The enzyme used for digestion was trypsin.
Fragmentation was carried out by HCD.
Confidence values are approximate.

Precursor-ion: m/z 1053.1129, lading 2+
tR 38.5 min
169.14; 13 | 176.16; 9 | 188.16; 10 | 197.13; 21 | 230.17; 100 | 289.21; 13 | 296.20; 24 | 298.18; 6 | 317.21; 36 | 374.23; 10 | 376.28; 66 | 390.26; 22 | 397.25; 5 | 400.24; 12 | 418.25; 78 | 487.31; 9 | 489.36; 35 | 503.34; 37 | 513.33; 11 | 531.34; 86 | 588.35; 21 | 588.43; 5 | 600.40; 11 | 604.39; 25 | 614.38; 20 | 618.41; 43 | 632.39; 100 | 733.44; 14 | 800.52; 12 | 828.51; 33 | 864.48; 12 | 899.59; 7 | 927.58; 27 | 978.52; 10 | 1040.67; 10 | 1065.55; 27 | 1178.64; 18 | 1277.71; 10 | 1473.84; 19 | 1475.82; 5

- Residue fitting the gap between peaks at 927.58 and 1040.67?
  The difference is 113.09, which corresponds to leucine or isoleucine (L/I), residue mass 113.08.

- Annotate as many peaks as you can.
  376.28 (y1), 489.36 (y2), 618.41 (y3), 733.44 (y4), 864.48 (y5), 978.52 (y6), 1065.55 (y7), 1178.64 (y8), 1277.71 (y9), 1473.84 (y11), 317.21 (b1), 418.25 (b2), 531.34 (b3), 632.39 (b4), 828.51 (b6), 927.58 (b7), 1040.67 (b8), 600.40 (y3-18), 400.24 (b2-18), 513.33 (b3-18), 614.38 (b4-18), 289.21 (a1), 390.26 (a2), 503.34 (a3), 604.39 (a4), 800.52 (a6), 899.59 (a7), 169.14 (int PV-28), 197.13 (int PV), 296.20 (int PVV), 298.18 (int TPV), 397.25 (int TPVV), 230.17 (cleaved tag)

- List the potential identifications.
  (+229.16)-STLTPVVISNMDEIK(+229.16)
Confidence: very strong, 99%

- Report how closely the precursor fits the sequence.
  The calculated m/z comes out at 1053.1000, for an error of +12.2 ppm.

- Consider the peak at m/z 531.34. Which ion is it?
  That peak, m/z 531.34, is b3: the first 3 residues (STL), charge 1+.